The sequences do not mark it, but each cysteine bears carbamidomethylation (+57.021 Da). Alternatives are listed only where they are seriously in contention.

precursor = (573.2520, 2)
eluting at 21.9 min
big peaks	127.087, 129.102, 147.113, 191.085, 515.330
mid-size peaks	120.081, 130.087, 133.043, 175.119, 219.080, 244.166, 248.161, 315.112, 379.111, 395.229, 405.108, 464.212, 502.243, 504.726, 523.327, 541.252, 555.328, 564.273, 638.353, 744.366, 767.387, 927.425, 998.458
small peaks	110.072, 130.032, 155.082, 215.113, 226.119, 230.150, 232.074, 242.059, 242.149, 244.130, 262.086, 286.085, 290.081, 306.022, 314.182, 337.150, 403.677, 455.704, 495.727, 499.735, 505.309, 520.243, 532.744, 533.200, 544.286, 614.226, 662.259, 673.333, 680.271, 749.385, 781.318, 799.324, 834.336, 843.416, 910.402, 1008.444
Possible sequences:
#1 M(+15.99)ACEDKFTK: near certain
Elemental formula: C47H76N12O17S2; Calculated mass: 1144.4893 Da; Mass error: +0.1 ppm; Share of listed intensity explained: 65%; Bonds covered: 8 of 8; Source protein: Aldehyde oxidase (AOX1, Q06278); Residues: 1313-1321; Protein's organism: Homo sapiens
Peak identities: 120.081 (imm F) | 129.102 (y1-18) | 130.087 (y1-17) | 133.043 (imm C(cam)) | 147.113 (y1) | 155.082 (b2-64) | 191.085 (a2) | 219.080 (b2) | 230.150 (y2-18) | 232.074 (int. AC) | 244.130 (int. DK) | 248.161 (y2) | 262.086 (int. CE-28) | 290.081 (int. CE) | 315.112 (b3-64) | 379.111 (b3) | 395.229 (y3) | 405.108 (int. CED) | 455.704 (y7-17^2) | 464.212 (y7^2) | 499.735 (y8^2) | 505.309 (y4-18) | 520.243 (int. EDKF) | 523.327 (y4) | 533.200 (int. CEDK) | 541.252 (precursor-64^2) | 638.353 (y5) | 749.385 (y6-18) | 767.387 (y6) | 910.402 (y7-17) | 927.425 (y7) | 998.458 (y8)

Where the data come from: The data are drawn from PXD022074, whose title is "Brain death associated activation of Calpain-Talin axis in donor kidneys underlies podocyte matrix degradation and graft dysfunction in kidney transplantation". Taxon: Homo sapiens. Conditions of this sample: run type: fraction series; material: kidney cortex biopsy, pooled; fraction: gel slice 06. Cleavage enzyme: trypsin. Which instrument? Q Exactive HF.